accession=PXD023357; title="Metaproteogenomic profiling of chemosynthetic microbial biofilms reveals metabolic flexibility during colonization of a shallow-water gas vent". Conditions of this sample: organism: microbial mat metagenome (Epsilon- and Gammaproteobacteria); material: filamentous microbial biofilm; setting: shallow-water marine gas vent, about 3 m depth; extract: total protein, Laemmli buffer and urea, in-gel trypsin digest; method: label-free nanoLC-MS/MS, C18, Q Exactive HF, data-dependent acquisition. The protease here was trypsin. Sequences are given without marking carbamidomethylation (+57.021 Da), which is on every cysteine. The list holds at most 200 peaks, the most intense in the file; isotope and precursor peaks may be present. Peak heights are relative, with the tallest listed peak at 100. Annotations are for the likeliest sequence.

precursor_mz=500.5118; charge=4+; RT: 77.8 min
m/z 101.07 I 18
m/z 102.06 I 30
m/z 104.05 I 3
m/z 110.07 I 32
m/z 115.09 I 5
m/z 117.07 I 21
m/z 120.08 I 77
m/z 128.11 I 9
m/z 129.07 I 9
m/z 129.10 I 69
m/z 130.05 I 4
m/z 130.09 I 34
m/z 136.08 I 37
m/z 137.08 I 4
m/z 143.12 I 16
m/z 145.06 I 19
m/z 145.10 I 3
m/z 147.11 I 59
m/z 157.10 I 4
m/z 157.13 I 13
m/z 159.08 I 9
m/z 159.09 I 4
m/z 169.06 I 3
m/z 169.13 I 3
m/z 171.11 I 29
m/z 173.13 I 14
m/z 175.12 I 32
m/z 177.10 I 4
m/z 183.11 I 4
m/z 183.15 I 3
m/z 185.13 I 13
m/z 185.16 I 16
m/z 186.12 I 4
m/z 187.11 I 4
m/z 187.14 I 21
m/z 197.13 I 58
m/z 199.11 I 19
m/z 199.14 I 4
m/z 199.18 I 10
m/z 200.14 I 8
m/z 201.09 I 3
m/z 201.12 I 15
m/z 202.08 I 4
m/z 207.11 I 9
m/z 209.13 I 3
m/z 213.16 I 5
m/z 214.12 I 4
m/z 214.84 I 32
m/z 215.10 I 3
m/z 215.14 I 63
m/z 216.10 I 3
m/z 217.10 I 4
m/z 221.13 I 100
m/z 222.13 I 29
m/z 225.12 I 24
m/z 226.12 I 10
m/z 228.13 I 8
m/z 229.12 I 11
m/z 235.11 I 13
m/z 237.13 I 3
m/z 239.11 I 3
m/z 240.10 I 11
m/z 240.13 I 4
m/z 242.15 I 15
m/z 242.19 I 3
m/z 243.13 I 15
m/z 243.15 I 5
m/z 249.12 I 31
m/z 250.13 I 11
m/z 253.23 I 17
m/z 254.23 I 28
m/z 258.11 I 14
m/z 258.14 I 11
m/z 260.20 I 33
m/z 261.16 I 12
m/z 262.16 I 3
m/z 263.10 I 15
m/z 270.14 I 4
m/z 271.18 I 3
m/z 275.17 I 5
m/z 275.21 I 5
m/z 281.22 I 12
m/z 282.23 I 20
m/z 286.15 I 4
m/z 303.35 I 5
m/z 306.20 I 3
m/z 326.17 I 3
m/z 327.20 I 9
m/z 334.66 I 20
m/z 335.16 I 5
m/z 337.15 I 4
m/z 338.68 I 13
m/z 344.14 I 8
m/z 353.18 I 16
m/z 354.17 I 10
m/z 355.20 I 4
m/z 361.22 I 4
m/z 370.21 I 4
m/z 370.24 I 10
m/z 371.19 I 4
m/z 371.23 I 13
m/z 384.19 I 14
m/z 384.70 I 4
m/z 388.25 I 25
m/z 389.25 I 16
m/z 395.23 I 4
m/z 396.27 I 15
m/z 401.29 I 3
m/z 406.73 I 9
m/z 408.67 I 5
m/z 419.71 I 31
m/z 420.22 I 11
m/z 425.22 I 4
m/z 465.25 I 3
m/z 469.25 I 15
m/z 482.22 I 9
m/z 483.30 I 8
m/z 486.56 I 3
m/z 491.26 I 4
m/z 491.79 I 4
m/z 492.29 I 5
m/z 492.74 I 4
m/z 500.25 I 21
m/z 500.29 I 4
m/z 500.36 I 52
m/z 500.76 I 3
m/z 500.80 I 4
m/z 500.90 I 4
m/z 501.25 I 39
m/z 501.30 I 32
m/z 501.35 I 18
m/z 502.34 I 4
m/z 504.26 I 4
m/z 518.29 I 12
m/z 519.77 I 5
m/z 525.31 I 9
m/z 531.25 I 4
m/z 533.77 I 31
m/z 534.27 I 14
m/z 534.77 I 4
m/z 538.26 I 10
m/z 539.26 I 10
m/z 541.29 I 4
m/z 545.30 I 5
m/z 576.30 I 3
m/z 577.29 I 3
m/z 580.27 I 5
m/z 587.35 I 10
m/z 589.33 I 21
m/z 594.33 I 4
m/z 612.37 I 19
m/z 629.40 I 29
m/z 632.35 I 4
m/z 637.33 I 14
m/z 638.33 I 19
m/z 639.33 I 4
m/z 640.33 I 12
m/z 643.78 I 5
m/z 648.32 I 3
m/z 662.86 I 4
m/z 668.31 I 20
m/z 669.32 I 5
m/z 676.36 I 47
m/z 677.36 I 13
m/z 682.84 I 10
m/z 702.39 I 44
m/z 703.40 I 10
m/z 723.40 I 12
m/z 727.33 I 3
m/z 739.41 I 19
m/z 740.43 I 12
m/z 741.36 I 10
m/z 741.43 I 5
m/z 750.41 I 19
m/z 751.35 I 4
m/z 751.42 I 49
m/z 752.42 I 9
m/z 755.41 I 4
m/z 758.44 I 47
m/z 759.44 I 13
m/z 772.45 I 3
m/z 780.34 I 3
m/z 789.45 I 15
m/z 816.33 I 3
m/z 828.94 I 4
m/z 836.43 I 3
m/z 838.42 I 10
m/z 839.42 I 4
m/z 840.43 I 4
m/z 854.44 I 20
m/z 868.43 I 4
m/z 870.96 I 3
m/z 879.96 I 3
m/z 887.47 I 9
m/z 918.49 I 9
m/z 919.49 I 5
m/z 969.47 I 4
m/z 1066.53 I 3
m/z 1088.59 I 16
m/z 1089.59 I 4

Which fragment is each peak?
y1 +K 147.11
y2 +K 275.21
y3 +N 389.25
y4 +E 518.29
y5 +A 589.33
y6 +S 676.36
y6++ 338.68
y7 +L 789.45
y7++ 395.23
y8 +E 918.49
y10 +AV 1088.59
y11++ +V 594.33
y12++ +H 662.86
y14++ +GQ 755.41
y15++ +F 828.94
b2 +GS 145.06
y1-H2O 129.10
y1-NH3 130.09
a2 117.07
a3 214.12
int. PTFGQ 531.25
int. PTFGQH 668.31
Imm-Q 101.07
Imm-E 102.06
Imm-H 110.07
Imm-F 120.08
int. PTFGQH isotope 669.32
y6 isotope 677.36
y8 isotope 919.49
y10 isotope 1089.59

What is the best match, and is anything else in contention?
GSPTFGQHVAVELSAENKK
Probability correct: 99%

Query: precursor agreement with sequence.
Referenced to the computed m/z of 500.5115, the error is +0.5 ppm.

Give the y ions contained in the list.
y1, y2, y3, y4, y5, y6, y7, y8, y10, y11, y12, y14 and y15.

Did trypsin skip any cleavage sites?
1 left uncut: after K18.